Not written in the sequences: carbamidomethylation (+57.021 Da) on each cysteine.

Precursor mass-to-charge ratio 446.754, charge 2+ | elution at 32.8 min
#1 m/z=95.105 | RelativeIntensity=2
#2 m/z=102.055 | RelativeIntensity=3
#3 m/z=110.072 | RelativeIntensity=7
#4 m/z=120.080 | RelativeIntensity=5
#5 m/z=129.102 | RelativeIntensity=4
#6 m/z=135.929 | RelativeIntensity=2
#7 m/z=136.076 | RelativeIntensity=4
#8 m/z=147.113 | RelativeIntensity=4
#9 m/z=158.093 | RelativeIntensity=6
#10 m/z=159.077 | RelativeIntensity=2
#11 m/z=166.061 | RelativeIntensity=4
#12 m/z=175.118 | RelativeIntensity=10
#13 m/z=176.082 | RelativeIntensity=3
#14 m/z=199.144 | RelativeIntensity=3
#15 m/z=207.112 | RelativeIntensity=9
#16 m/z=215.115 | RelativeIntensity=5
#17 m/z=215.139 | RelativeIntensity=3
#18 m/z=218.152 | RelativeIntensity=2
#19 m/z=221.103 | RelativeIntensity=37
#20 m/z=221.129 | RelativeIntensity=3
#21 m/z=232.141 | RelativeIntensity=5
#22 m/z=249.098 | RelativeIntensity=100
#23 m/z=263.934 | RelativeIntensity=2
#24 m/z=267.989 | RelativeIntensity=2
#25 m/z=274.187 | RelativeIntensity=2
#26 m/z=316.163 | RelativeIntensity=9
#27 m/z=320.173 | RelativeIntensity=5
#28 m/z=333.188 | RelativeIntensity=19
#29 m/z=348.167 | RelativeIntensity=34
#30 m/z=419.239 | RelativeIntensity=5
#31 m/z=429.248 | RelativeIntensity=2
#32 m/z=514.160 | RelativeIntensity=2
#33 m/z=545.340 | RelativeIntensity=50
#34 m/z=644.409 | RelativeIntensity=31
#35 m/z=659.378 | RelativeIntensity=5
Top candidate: (pyro)-QHVVITGR [99%]
Modifications: cyclisation to pyroglutamate on the N-terminus
Molecular formula: C39H65N13O11
Theoretical neutral mass: 891.4927 Da
Share of listed intensity explained: 85%
Bonds covered: 5 of 7
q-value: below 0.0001
Protein match: Corrinoid adenosyltransferase (btuR, Q1LJL7)
Location: 167-174
What each peak is: immonium H (110.072) | y1-NH3 (158.093) | internal-TG (159.077) | y1 (175.118) | internal-VV (199.144) | y2-NH3 (215.115) | internal-IT (215.139) | a2 (221.103) | y2 (232.141) | b2 (249.098) | y3-NH3 (316.163) | a3 (320.173) | y3 (333.188) | b3 (348.167) | y4-NH3 (429.248) | y5 (545.340) | y6 (644.409)

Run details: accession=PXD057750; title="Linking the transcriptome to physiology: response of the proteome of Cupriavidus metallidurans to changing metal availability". Derived from Cupriavidus metallidurans CH34. Protein cleavage by trypsin. For these measurements the instrument was Orbitrap Exploris 480 and fragmentation was done by HCD.